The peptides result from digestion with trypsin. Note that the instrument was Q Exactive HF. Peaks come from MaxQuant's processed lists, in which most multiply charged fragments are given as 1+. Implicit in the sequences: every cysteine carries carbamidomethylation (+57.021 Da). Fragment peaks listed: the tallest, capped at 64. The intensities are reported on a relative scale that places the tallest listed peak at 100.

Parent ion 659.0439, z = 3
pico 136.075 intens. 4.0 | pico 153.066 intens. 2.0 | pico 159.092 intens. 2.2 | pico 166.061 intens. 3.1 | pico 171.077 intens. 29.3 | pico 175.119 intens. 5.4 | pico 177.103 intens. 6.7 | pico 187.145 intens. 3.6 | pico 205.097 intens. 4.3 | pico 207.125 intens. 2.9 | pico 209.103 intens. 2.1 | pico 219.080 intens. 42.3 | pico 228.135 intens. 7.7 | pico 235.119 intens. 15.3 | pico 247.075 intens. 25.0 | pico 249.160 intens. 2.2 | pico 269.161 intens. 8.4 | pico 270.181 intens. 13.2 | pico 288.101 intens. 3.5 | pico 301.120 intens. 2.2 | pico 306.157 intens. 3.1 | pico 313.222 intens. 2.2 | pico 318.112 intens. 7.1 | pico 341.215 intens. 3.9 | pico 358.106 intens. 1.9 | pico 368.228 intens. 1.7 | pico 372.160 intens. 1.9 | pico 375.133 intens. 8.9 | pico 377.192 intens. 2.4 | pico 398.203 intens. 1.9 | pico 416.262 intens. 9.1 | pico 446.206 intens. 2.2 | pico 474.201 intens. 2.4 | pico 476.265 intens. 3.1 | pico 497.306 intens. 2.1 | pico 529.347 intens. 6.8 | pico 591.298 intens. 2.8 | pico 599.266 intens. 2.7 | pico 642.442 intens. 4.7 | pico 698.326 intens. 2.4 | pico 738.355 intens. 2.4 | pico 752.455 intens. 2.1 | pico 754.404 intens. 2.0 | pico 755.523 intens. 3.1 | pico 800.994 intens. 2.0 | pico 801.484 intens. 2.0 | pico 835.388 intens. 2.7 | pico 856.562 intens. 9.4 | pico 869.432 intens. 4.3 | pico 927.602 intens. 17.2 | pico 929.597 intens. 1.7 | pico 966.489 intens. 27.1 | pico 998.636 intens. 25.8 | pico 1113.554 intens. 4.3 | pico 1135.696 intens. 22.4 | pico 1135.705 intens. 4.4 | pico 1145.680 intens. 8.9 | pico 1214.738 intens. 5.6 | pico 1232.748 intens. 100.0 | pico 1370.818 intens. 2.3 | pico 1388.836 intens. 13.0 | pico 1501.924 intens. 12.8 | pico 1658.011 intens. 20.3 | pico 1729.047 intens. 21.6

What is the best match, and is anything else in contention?
1. DMAGVLK(fo)PHAATLLIGAIR, 90%

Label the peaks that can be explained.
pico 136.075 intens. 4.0 ? | pico 153.066 intens. 2.0 ? | pico 159.092 intens. 2.2 ? | pico 166.061 intens. 3.1 ? | pico 171.077 intens. 29.3 ? | pico 175.119 intens. 5.4 y1 | pico 177.103 intens. 6.7 ? | pico 187.145 intens. 3.6 ? | pico 205.097 intens. 4.3 ? | pico 207.125 intens. 2.9 int(PH-CO) | pico 209.103 intens. 2.1 int(HA) | pico 219.080 intens. 42.3 a2 | pico 228.135 intens. 7.7 int(AGV) | pico 235.119 intens. 15.3 int(PH) | pico 247.075 intens. 25.0 b2 | pico 249.160 intens. 2.2 ? | pico 269.161 intens. 8.4 ? | pico 270.181 intens. 13.2 int(LK(fo)) | pico 288.101 intens. 3.5 ? | pico 301.120 intens. 2.2 ? | pico 306.157 intens. 3.1 int(PHA) | pico 313.222 intens. 2.2 ? | pico 318.112 intens. 7.1 b3 | pico 341.215 intens. 3.9 int(AGVL) | pico 358.106 intens. 1.9 ? | pico 368.228 intens. 1.7 ? | pico 372.160 intens. 1.9 ? | pico 375.133 intens. 8.9 b4 | pico 377.192 intens. 2.4 int(PHAA) | pico 398.203 intens. 1.9 ? | pico 416.262 intens. 9.1 y4 | pico 446.206 intens. 2.2 a5 | pico 474.201 intens. 2.4 b5 | pico 476.265 intens. 3.1 ? | pico 497.306 intens. 2.1 ? | pico 529.347 intens. 6.8 y5 | pico 591.298 intens. 2.8 ? | pico 599.266 intens. 2.7 ? | pico 642.442 intens. 4.7 ? | pico 698.326 intens. 2.4 ? | pico 738.355 intens. 2.4 ? | pico 752.455 intens. 2.1 ? | pico 754.404 intens. 2.0 ? | pico 755.523 intens. 3.1 ? | pico 800.994 intens. 2.0 y15²⁺ | pico 801.484 intens. 2.0 ? | pico 835.388 intens. 2.7 ? | pico 856.562 intens. 9.4 y8 | pico 869.432 intens. 4.3 ? | pico 927.602 intens. 17.2 y9 | pico 929.597 intens. 1.7 ? | pico 966.489 intens. 27.1 ? | pico 998.636 intens. 25.8 y10 | pico 1113.554 intens. 4.3 ? | pico 1135.696 intens. 22.4 y11 | pico 1135.705 intens. 4.4 ? | pico 1145.680 intens. 8.9 ? | pico 1214.738 intens. 5.6 y12-H2O | pico 1232.748 intens. 100.0 y12 | pico 1370.818 intens. 2.3 y13-H2O | pico 1388.836 intens. 13.0 y13 | pico 1501.924 intens. 12.8 y14 | pico 1658.011 intens. 20.3 y16 | pico 1729.047 intens. 21.6 y17

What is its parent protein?
Pyruvate carboxylase (SMACR_05967, A0A8S8ZUM7), residues 714 to 732.